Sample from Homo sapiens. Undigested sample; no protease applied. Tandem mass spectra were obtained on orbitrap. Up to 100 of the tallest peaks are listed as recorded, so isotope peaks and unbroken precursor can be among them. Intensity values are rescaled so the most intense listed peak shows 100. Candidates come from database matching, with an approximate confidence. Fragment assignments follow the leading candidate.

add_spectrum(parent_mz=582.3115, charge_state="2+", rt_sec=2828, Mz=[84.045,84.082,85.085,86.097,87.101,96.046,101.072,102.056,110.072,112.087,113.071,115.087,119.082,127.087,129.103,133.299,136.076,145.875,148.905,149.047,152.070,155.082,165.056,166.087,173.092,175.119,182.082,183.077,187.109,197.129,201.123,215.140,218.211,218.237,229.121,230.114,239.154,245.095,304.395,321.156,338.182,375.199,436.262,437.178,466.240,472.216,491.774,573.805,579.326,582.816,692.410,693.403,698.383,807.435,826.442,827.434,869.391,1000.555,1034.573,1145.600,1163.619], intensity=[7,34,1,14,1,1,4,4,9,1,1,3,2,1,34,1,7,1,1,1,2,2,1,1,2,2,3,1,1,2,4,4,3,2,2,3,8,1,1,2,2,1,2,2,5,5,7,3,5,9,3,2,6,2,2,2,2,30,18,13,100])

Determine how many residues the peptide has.
9 residues in total.

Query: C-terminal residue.
Tyrosine [Y].

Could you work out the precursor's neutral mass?
Subtract 1.00728 from the m/z and multiply the result by 2: 1162.608 Da.

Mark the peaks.
182.082,y1 +Y
338.182,y2 +R
466.240,y3 +Q
579.326,y4 +I
692.410,y5 +L
807.435,y6 +D
1034.573,y8 +AR
472.216,b4
698.383,b6 +LI
826.442,b7 +Q
491.774,b8 2+ +R
321.156,y2-NH3
183.077,b2-H2O
102.056,a1
173.092,a2
1163.619,precursor
84.045,E-H2O immonium
86.097,L/I immonium
101.072,Q immonium
112.087,R-NH3 immonium
136.076,Y immonium
87.101,L/I immonium M+1

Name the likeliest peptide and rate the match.
EARDLIQRY, very high

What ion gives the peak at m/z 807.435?
Peak at m/z 807.435, assigned y6: the last 6 residues (DLIQRY), charge 1+.

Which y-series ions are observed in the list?
y1, y2, y3, y4, y5, y6 and y8.

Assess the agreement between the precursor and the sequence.
The expected m/z is 582.3120, making the error -0.9 ppm.

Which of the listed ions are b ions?
b4, b6, b7 and b8.